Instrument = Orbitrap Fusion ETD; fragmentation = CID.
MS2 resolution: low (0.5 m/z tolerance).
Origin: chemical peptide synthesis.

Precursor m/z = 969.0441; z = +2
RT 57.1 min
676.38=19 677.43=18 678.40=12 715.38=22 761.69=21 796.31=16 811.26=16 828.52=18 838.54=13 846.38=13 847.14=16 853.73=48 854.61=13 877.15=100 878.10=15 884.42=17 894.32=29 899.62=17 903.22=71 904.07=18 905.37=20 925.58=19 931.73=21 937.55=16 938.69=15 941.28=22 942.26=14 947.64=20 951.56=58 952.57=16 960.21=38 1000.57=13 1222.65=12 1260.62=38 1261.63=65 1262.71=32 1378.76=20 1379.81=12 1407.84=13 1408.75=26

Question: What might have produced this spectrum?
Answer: LAPEDLANLTALRVLDVGG
Conf.: firm, 99%

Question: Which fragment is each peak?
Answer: 715.38 [y7], 828.52 [y8], 899.62 [y9], 1000.57 [y10], 877.15 [y17++], 937.55 [b9], 1222.65 [b12], 1378.76 [b13], 853.73 [b16++], 903.22 [b17++], 931.73 [b18++], 796.31 [a8 or b15++], 960.21 [prec-H2O++], 1379.81 [b13 iso1]

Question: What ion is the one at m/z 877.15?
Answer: The peak at m/z 877.15 comes from y17++, that is, the last 17 residues (PEDLANLTALRVLDVGG), charge 2+.